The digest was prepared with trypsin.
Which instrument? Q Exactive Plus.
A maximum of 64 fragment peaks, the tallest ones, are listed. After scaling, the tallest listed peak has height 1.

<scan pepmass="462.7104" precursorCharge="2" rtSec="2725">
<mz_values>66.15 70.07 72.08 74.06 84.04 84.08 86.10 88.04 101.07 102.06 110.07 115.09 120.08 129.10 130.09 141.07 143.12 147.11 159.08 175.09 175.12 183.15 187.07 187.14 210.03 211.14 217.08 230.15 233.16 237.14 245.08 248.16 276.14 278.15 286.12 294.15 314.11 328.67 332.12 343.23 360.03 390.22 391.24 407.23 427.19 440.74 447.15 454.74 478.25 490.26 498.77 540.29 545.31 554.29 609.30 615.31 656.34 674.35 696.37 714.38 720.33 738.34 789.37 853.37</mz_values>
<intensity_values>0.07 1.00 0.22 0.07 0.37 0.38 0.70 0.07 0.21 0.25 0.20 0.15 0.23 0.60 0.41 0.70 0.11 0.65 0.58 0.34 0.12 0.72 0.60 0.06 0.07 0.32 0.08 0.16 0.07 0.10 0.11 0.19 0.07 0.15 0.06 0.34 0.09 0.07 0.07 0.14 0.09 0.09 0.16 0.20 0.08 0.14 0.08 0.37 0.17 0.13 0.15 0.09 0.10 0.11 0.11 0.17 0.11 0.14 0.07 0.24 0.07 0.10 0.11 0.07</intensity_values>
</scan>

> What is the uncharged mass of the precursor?
Multiplying (m/z − 1.00728) by 2 gives a neutral mass of 923.406 Da.

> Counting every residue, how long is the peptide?
Its length is 7 residues.

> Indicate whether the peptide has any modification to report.
Yep: oxidation on W4 and oxidation on M6.

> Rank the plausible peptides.
ADEW[Oxidation]LM[Oxidation]K
Estimated confidence: 90%
Close rivals: nothing close

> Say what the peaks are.
* 86.10 = Imm-L/I
* 147.11 = y1
* 129.10 = y1-H2O
* 187.07 = b2
* 159.08 = a2
* 130.09 = y1-NH3
* 84.08 = Imm-K-NH3
* 84.04 = Imm-E-H2O
* 294.15 = y2
* 102.06 = Imm-E
* 407.23 = y3
* 230.15 = y2-CH4SO
* 343.23 = y3-CH4SO
* 674.35 = y5-CH4SO
* 609.30 = y4
* 789.37 = y6-CH4SO
* 738.34 = y5
* 545.31 = y4-CH4SO
* 447.15 = internal-DEW[Oxidation]
* 427.19 = y6(2+)
* 853.37 = y6
* 276.14 = y2-H2O
* 88.04 = Imm-D
* 720.33 = y5-H2O